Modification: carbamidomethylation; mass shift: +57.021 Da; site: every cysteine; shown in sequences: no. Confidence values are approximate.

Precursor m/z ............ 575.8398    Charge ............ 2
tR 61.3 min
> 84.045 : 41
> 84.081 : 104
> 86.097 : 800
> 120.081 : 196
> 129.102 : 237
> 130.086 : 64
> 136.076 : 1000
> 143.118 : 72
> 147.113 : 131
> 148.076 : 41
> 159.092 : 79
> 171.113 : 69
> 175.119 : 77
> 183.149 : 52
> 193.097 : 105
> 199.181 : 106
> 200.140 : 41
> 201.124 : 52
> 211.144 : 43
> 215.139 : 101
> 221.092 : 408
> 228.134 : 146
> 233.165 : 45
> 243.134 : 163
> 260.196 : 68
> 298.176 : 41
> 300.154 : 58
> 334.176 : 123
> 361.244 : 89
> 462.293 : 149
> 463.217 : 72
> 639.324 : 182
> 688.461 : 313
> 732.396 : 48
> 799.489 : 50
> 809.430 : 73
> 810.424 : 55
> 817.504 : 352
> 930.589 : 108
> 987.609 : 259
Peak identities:
84.045 → immonium E-H2O
84.081 → immonium K-NH3
86.097 → immonium L/I
129.102 → y1-H2O
130.086 → y1-NH3
136.076 → immonium Y
143.118 → int(GL-CO)
147.113 → y1
171.113 → int(GL)
193.097 → a2
215.139 → int(LT)
221.092 → b2
243.134 → int(LE)
260.196 → y2
300.154 → int(GLE)
334.176 → b3
361.244 → y3
462.293 → y4
463.217 → b4
688.461 → y6
799.489 → y7-H2O
817.504 → y7
930.589 → y8
987.609 → y9
Sequences that fit:
1) YGLEILTTLK (firm)
Theoretical neutral mass: 1149.6645 Da
Share of listed intensity explained: 79%
Cleavages seen: 8 of 9
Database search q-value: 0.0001
Protein: Dolichyl-diphosphooligosaccharide--protein glycosyltransferase subunit 2 (PSYICH_LOCUS5376, A0A9P0CQR2)
Precursor neutral mass: 1149.665 Da
Order not shown by the fragments: none

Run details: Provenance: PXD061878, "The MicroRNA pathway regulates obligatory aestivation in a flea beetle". Species: Psylliodes chrysocephalus. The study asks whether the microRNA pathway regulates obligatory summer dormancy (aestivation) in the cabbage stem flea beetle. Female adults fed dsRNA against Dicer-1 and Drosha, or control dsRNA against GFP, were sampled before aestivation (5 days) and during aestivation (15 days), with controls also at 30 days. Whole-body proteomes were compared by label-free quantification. Sample details: material: whole body, adult females (pool of 4). Proteolysis was carried out with trypsin. Setup: Q Exactive, HCD.